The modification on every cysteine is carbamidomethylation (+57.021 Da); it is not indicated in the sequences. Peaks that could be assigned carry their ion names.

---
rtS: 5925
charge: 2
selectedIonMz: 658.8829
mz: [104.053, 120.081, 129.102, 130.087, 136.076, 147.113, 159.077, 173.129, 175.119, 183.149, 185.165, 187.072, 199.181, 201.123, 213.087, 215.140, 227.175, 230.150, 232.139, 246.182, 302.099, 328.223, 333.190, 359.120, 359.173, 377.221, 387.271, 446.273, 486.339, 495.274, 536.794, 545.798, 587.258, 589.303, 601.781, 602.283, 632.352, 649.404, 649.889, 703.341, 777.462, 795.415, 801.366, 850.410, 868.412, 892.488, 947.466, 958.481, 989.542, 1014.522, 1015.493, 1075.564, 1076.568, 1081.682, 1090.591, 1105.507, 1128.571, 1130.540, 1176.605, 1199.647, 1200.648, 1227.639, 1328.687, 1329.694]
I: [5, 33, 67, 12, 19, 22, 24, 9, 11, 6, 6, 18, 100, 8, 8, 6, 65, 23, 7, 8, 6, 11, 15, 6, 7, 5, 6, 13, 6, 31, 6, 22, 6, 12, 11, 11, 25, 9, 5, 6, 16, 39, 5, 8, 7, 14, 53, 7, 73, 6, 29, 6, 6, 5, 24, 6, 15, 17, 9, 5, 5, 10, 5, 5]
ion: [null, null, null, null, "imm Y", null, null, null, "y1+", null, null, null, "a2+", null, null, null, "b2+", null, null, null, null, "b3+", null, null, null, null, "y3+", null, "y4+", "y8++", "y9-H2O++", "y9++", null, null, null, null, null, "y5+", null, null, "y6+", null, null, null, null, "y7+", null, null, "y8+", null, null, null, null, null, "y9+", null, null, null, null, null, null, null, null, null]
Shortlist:
1) LLTPDQYVVLR, probability 0.99
Chemical formula: C61H101N15O17 | Calculated monoisotopic mass: 1315.7500 Da | Neutral mass: 1315.751 Da
Likely interfering peptide: DADGYYWITGR/2 at m/z 658.80, with 187.072 (b2+), 232.139 (y2+), 302.099 (b3+), 333.190 (y3+), 359.120 (b4+), 446.273 (y4+), 632.352 (y5+), 795.415 (y6+), 958.481 (y7+), 1015.493 (y8+)

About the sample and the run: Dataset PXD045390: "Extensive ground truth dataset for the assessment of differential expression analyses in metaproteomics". Enzyme: trypsin. Instrument and fragmentation method: Orbitrap Exploris 480, HCD.